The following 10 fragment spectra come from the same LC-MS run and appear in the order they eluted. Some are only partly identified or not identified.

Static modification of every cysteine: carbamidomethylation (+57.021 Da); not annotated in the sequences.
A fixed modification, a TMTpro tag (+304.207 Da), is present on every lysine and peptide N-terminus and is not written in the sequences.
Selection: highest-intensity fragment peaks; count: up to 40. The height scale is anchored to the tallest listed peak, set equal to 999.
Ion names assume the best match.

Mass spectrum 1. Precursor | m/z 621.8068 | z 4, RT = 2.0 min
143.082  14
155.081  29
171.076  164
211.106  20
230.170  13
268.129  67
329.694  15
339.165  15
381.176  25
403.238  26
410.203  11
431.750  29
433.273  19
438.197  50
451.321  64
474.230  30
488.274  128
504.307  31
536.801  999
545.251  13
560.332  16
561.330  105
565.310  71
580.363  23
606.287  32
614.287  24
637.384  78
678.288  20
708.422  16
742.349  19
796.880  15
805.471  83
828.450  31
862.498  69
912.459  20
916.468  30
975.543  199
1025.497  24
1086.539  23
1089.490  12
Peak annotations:
474.230 y4
678.288 y6 +GM[+15.9949]
1089.490 y10
545.251 y10++
433.273 b2 +GA
504.307 b3 +A
561.330 b4 +G
828.450 b7 +PP[+15.9949]G
614.287 y6-CH4SO
742.349 y7-CH4SO
1025.497 y10-CH4SO
Candidate sequences:
#1 GAAGPP[+15.9949]GPP[+15.9949]GAAGTP[+15.9949]GLQGM[+15.9949]P[+15.9949]GER: 0.35

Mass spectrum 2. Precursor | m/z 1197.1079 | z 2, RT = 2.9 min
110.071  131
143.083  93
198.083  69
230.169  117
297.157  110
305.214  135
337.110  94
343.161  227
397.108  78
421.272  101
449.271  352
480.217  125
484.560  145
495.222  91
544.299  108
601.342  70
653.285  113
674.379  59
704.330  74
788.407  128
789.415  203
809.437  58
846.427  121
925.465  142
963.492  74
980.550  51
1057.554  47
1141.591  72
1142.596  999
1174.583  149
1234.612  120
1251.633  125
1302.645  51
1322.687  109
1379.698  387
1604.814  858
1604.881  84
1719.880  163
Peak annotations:
601.342 y6
1251.633 y13
1322.687 y14 +A
1379.698 y15 +G
1604.814 y18 +GPA
449.271 b2 +GS
674.379 b5 +PGA
789.415 b6 +D
846.427 b7 +G
1142.596 b11
809.437 y8-NH3
963.492 y10-NH3
1234.612 y13-NH3
925.465 b8-H2O
421.272 a2
297.157 internal PAGA
343.161 internal AP[+15.9949]GT
495.222 internal PGADGP
305.214 whole tag
Candidate sequences:
#1 GSPGADGPAGAP[+15.9949]GTPGPQGIAGQR: 0.25
#2 GSPGADGPAGAPGTP[+15.9949]GPQGIAGQR: 0.10

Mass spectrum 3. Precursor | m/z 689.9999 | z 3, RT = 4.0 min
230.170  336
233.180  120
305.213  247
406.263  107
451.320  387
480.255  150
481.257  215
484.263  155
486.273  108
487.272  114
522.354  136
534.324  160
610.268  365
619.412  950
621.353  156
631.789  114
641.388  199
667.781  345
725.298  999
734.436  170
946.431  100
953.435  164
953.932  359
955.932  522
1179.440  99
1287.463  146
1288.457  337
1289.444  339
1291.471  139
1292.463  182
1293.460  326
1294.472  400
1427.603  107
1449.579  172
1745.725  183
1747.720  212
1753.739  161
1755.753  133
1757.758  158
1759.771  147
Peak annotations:
451.320 y1 +K
522.354 y2 +A
619.412 y3 +P
734.436 y4 +D
406.263 b1 +T
534.324 b2 +Q
621.353 b3 +S
1449.579 b10
305.213 whole tag
Candidate sequences:
#1 TQSPCFGDDDPAK with a sodium ion in place of a proton (+21.982 Da) (unlocalised): 0.90
From protein: Secernin-1 (SCRN1, Q12765)
Organism: Homo sapiens

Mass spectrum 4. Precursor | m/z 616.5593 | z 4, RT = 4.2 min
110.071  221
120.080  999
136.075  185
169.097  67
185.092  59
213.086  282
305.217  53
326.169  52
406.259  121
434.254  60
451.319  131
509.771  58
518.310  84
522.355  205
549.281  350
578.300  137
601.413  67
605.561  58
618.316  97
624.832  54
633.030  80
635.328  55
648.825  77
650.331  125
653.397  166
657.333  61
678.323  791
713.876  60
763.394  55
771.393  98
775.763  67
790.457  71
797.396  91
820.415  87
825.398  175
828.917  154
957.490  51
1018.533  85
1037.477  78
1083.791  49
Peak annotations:
451.319 y1 +K
522.355 y2 +A
653.397 y3 +M
790.457 y4 +H
1018.533 y6 +NN
509.771 y6++
578.300 y7++ +H
657.333 y9++ +SA
713.876 y10++ +L
771.393 y11++ +D
434.254 b1 +E
549.281 b2 +D
678.323 b3 +E
825.398 b4 +F
1037.477 b6 +PD
648.825 y9-NH3++
406.259 a1
650.331 a3
797.396 a4
185.092 internal PD-CO
213.086 internal PD
326.169 internal PDL
110.071 imm. H
120.080 imm. F
Candidate sequences:
#1 EDEFPDLSAHNNHMAK: 0.99
Elemental formula: C94[13C]14H165N25[15N]4O34S
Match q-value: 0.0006
From protein: Creatine kinase B-type (CKB, P12277)
Organism: Homo sapiens
Cleavage: one end was not made by the enzyme

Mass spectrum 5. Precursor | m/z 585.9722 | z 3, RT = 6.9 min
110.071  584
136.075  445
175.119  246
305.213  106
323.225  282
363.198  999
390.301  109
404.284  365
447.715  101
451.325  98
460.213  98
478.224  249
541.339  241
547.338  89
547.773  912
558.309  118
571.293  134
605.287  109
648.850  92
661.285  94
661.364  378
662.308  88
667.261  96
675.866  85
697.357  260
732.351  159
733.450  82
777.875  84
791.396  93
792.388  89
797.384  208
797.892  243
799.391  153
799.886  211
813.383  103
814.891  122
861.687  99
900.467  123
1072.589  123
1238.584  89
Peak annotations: no assignments
Candidate sequences: no confident match

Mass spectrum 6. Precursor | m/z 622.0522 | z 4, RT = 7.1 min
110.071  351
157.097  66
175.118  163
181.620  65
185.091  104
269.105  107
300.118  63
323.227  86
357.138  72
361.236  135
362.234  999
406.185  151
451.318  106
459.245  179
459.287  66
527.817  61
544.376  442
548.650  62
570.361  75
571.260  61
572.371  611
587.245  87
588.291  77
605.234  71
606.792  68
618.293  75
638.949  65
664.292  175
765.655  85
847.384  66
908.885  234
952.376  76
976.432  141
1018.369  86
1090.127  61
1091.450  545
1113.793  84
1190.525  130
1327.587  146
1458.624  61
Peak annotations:
175.118 y1 +R
459.245 y3 +FH
588.291 y4 +E
847.384 y6 +CV
976.432 y7 +E
1091.450 y8 +D
1190.525 y9 +V
1327.587 y10 +H
664.292 y10++
1458.624 y11 +M
908.885 y15++
362.234 b1 +G
459.287 b2 +P
572.371 b3 +L
571.260 y4-NH3
587.245 y9-NH3++
544.376 a3
157.097 internal GV
185.091 internal PS
269.105 internal MH
300.118 internal PSN[+0.9840]
357.138 internal PSN[+0.9840]G
110.071 imm. H
Candidate sequences:
#1 GPLPSN[+0.9840]GVMHVDECVEFHR: 0.95
Elemental formula: C101[13C]7H166N28[15N]2O33S2
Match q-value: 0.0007
From protein: Cytoplasmic FMR1-interacting protein 1 (CYFIP1, Q7L576)
Organism: Homo sapiens

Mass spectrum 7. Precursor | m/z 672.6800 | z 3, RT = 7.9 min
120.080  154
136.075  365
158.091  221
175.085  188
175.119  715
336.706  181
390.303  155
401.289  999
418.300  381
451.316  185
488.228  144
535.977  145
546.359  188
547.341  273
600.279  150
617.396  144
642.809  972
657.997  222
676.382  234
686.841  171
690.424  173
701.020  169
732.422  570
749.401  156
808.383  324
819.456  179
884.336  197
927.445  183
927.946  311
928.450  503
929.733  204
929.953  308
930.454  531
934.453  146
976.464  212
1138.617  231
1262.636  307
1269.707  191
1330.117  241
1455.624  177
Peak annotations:
175.119 y1 +R
401.289 y3 +IL
642.809 y10++
418.300 b1 +I
546.359 b3 +GA
617.396 b4 +A
732.422 b5 +D
158.091 y1-NH3
976.464 y8-NH3
390.303 a1
136.075 imm. Y
Candidate sequences:
#1 IGAADYQPTEQDILR and a sodium ion in place of a proton (+21.982 Da), position not fixed by the fragments: 0.40

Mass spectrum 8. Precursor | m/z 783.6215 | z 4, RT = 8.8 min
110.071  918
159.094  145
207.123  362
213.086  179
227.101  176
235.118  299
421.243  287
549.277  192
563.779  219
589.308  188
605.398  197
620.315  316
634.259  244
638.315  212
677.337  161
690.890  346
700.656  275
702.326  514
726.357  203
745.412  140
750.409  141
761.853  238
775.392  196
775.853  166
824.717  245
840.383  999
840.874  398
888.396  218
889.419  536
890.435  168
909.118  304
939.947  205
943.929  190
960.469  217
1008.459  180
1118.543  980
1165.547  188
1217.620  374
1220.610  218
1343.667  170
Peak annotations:
589.308 y5
775.392 y6 +W
960.469 y8 +NA
1118.543 y10 +SA
1217.620 y11 +V
726.357 y13++ +PH
677.337 b3 +DQE
889.419 b5 +PD
702.326 b9++
775.853 b10++ +F
840.383 b11++ +E
700.656 b15+++
207.123 internal PH-CO
213.086 internal PD
227.101 internal EP
235.118 internal PH
110.071 imm. H
159.094 imm. W
Candidate sequences:
#1 DQEPDVHYDFEPHVSANAWSPVMR with an M+1 precursor: 0.90
Elemental formula: C133[13C]7H201N35[15N]2O43S
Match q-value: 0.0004
From protein: Rho GTPase-activating protein 45 (ARHGAP45, Q92619)
Organism: Homo sapiens

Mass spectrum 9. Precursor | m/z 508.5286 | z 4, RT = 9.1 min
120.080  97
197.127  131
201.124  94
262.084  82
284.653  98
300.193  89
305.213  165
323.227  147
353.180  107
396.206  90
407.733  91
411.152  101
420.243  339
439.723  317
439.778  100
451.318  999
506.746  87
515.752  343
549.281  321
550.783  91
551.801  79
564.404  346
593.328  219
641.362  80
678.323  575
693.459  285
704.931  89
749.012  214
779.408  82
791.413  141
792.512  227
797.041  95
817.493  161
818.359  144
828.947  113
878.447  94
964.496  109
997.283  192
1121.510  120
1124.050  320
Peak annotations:
451.318 y1 +K
564.404 y2 +L
693.459 y3 +E
792.512 y4 +V
420.243 b1 +D
549.281 b2 +E
678.323 b3 +E
791.413 b4 +L
878.447 b5 +S
1121.510 b7-H2O
201.124 internal LS
262.084 internal CT
300.193 internal TVV
305.213 whole tag
Candidate sequences:
#1 DEELSCTVVELK with an M+1 precursor: 0.99
Elemental formula: C75[13C]14H150N16[15N]4O30S
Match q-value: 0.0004
From protein: Alpha-1-antichymotrypsin (SERPINA3, P01011)
Organism: Homo sapiens

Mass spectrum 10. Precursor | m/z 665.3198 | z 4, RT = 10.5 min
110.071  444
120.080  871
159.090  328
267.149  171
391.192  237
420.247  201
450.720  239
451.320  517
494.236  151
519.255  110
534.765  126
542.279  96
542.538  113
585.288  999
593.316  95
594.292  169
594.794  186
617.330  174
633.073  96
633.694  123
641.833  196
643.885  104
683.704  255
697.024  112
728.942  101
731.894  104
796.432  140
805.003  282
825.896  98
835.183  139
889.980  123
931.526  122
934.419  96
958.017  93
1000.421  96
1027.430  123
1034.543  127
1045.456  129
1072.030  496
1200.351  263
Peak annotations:
391.192 y3 +SER
519.255 y4 +Q
420.247 b1 +D
450.720 b5++
494.236 b6++ +S
594.292 b8++ +VT
534.765 b7-H2O++
585.288 b8-H2O++
641.833 b9-H2O++
110.071 imm. H
120.080 imm. F
159.090 imm. W
594.794 b8++ M+1
Candidate sequences:
#1 DVHEDSVTIFFENNWQSER with an M+2 precursor: 0.55

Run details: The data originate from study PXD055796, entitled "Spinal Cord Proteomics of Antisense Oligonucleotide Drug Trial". Organism: Homo sapiens. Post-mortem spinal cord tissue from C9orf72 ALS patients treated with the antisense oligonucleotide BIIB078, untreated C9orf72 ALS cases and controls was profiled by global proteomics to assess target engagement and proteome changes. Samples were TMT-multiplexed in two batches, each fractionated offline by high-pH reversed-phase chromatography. Recorded for this sample: run type: fraction series; material: spinal cord tissue; extract: high-pH reversed-phase peptide fraction; fraction: 55. Proteolysis was carried out with trypsin. Fragmentation was carried out by HCD, with Orbitrap Astral as the instrument.